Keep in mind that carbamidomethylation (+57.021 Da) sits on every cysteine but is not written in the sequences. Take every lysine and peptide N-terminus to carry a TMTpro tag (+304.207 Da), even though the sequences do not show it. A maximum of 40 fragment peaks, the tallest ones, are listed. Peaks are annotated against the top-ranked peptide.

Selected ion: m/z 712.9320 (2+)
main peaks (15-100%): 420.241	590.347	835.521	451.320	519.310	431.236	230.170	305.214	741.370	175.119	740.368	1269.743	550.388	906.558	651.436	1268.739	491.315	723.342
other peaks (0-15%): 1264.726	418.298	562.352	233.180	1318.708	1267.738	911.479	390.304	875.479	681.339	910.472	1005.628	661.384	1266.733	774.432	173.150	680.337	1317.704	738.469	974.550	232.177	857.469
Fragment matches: 305.214 (cleaved tag), 420.241 (b1), 451.320 (y1), 491.315 (a2), 519.310 (b2), 550.388 (y2), 562.352 (a3), 590.347 (b3), 651.436 (y3), 738.469 (y4), 774.432 (b5), 835.521 (y5), 857.469 (b6-H2O), 875.479 (b6), 906.558 (y6), 974.550 (b7), 1005.628 (y7)
Peptide: DVAPSTVK
How sure: confident
Modified residues: only the fixed ones; Chemical formula: C51[13C]14H111N11[15N]4O19; Monoisotopic mass: 1423.8532 Da; Mass error: -2.6 ppm; Explained intensity: 58%; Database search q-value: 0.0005; Taxon: Homo sapiens

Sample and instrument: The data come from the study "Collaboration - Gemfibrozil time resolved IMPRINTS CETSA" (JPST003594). Sample species: Homo sapiens. Sample conditions: strain: PC3; fraction: 8. Proteolysis: trypsin. Data were collected with HCD fragmentation on Q Exactive.